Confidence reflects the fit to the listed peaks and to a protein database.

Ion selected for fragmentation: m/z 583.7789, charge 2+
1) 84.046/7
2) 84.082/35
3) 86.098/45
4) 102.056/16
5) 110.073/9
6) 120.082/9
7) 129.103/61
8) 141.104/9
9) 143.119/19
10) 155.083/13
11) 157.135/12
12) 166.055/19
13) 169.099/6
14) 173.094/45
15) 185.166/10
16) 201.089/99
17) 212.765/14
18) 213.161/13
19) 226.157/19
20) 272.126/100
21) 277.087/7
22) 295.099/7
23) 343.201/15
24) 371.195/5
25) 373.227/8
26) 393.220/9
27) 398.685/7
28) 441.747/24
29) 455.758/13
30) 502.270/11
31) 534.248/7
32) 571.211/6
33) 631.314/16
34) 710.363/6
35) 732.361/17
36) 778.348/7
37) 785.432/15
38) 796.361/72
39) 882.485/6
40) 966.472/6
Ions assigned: y1 +M[Oxidation] at 166.055; y2 +E at 295.099; y4 +FE at 571.211; y6 +PK at 796.361; y6^2 at 398.685; y8 +AV at 966.472; b2 +AE at 201.089; b3 +A at 272.126; b4 +V at 371.195; y2-H2O at 277.087; y6-CH4SO at 732.361; y6-H2O at 778.348; a2 at 173.094; a4 at 343.201; internal PK at 226.157; internal PKF at 373.227; internal PKFE at 502.270; internal PKFEE at 631.314; imm E-H2O at 84.046; imm K-NH3 at 84.082; imm E at 102.056; imm F at 120.082
Proposed peptides:
1) AEAVPKFEEM[Oxidation] (confidence 99%)
Molecular formula: C51H79N11O18S
Precursor mass error: +9.2 ppm
Cleavages seen: 6 of 9
Source protein: RNA guanine-N7 methyltransferase activating subunit (RAMAC, Q9BTL3)
Stretches of unproven order: A1-E2, P5-K6, F7-E8

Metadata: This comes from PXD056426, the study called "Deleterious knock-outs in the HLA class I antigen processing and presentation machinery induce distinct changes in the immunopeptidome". In terms of species, the sample is from Homo sapiens. Recorded for this sample: strain: HAP1; material: cultured cells; extract: HLA class I immunopeptides (W6/32 immunoprecipitation). The samples were not digested with a protease. For these measurements the instrument was Q Exactive HF and fragmentation was done by HCD.